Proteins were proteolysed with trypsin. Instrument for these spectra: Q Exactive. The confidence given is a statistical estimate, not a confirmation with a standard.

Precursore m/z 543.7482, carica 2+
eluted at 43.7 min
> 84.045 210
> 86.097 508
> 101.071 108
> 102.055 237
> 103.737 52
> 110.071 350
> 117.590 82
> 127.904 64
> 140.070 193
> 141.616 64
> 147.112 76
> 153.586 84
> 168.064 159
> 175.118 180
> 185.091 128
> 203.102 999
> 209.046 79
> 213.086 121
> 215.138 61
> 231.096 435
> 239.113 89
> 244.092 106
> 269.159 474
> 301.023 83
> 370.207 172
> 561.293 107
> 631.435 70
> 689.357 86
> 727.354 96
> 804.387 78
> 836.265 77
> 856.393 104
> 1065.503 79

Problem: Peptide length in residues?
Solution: It has 9 residues.

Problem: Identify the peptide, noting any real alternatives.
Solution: TEEDELTHI
Posterior probability: 0.98
Lower-ranked matches: none

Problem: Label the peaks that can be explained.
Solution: 84.045 -> imm. E-H2O; 86.097 -> imm. L/I; 102.055 -> imm. E; 110.071 -> imm. H; 203.102 -> a2; 213.086 -> b2-H2O; 215.138 -> int(LT); 231.096 -> b2; 239.113 -> int(TH); 269.159 -> y2; 370.207 -> y3; 727.354 -> y6; 856.393 -> y7